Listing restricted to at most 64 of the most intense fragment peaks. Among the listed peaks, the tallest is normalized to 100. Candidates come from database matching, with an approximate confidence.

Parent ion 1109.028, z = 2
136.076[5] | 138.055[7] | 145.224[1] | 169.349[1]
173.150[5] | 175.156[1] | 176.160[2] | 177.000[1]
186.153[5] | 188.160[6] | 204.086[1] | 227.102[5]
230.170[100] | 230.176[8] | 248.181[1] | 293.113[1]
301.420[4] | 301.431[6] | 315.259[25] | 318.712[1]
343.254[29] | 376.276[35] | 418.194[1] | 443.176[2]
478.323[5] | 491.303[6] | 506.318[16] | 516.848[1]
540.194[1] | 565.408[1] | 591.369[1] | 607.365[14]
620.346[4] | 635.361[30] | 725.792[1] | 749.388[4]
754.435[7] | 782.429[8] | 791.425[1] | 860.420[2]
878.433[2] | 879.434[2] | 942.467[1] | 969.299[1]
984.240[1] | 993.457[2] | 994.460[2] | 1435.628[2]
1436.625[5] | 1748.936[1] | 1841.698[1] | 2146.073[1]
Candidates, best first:
1. [+229.1629]-IYEFPETDDEEEN[+0.9840]K[+229.1629] (confident)
Modifications: a TMT 6/10/11-plex tag on the N-terminus, deamidation on N13 and a TMT 6/10/11-plex tag on K14
Calculated mass: 2216.0414 Da
Matched intensity: 81%
Bond coverage: 10 of 13
From protein: Septin-7 (Septin7, O55131)
Organism: Mus musculus
Peak assignments:
136.076[5] [imm Y] | 138.055[7] [none] | 145.224[1] [none] | 169.349[1] [none]
173.150[5] [none] | 175.156[1] [none] | 176.160[2] [none] | 177.000[1] [none]
186.153[5] [none] | 188.160[6] [none] | 204.086[1] [none] | 227.102[5] [internal PE]
230.170[100] [cleaved tag] | 230.176[8] [none] | 248.181[1] [none] | 293.113[1] [internal YE]
301.420[4] [none] | 301.431[6] [none] | 315.259[25] [a1] | 318.712[1] [none]
343.254[29] [b1] | 376.276[35] [y1] | 418.194[1] [none] | 443.176[2] [internal PETD]
478.323[5] [a2] | 491.303[6] [y2] | 506.318[16] [b2] | 516.848[1] [none]
540.194[1] [none] | 565.408[1] [none] | 591.369[1] [none] | 607.365[14] [a3]
620.346[4] [y3] | 635.361[30] [b3] | 725.792[1] [none] | 749.388[4] [y4]
754.435[7] [a4] | 782.429[8] [b4] | 791.425[1] [none] | 860.420[2] [y5-H2O]
878.433[2] [y5] | 879.434[2] [y5 iso1] | 942.467[1] [none] | 969.299[1] [none]
984.240[1] [none] | 993.457[2] [y6] | 994.460[2] [y6 iso1] | 1435.628[2] [y10]
1436.625[5] [none] | 1748.936[1] [none] | 1841.698[1] [none] | 2146.073[1] [none]

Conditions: This sample is of Mus musculus origin. Experimental condition: run type: fraction series; material: hippocampus; time: 12 months of age; extract: RIPA-insoluble fraction (8 M urea, 2% SDS); tmt mix: wild type and N40K transgenic; fraction: 25. enzyme=trypsin. Run on Q Exactive HF, fragmented with HCD.